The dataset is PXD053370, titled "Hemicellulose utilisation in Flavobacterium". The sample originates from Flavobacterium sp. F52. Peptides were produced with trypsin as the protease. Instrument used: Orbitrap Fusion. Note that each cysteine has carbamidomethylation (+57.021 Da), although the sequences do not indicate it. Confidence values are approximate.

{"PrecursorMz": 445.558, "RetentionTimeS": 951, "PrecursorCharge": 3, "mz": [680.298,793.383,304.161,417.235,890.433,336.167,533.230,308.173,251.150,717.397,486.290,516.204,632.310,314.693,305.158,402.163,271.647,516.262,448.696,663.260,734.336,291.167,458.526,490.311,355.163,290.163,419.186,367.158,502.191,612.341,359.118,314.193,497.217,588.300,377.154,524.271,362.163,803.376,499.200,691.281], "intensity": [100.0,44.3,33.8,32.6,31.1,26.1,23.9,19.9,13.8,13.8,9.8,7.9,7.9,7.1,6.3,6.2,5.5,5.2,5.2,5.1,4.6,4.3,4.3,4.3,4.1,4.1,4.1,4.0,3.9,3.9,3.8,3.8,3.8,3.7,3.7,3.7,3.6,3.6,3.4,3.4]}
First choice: HIGHPLFNDER (confidence 99%)
Calculated monoisotopic mass: 1333.6527 Da
Bonds covered: 8 of 10
Neutral mass: 1333.652 Da
Stretches of unproven order: H1-I2, E10-R11
Assigned peaks: 251.150 [b2] | 271.647 [b5++] | 290.163 [b3-H2O] | 304.161 [y2] | 308.173 [b3] | 359.118 [internal NDE] | 402.163 [y3-NH3] | 419.186 [y3] | 516.204 [y4-NH3] | 516.262 [b9++] | 524.271 [b5-H2O] | 533.230 [y4] | 680.298 [y5] | 793.383 [y6] | 890.433 [y7]